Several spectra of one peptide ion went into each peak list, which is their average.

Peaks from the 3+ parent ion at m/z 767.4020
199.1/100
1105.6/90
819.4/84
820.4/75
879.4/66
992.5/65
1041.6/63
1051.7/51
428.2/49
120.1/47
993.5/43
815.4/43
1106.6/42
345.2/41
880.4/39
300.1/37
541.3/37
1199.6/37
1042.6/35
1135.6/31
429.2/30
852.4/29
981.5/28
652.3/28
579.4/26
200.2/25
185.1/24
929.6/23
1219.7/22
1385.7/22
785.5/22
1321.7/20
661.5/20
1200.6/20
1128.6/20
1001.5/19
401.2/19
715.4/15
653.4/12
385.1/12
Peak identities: y3 345.2, y6 652.3, y8 852.4, y9 981.5, y10 1128.6, y11 1199.6, y13 1385.7, y15(2+) 785.5, y20(2+) 1001.5, y21(2+) 1051.7, b2 199.1, b3 300.1, y6+i 653.4, y11+i 1200.6
Match: VVTSEGSALASVAM[Oxidation]ESLGHIGLR
Reliability: good
Modifications: oxidation on M14 | Intensity explained: 31% | Cleavages seen: 10 of 22

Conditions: Sample from Zea mays. Ions fragmented via HCD. The fragment scans are low resolution (about ±0.5 m/z).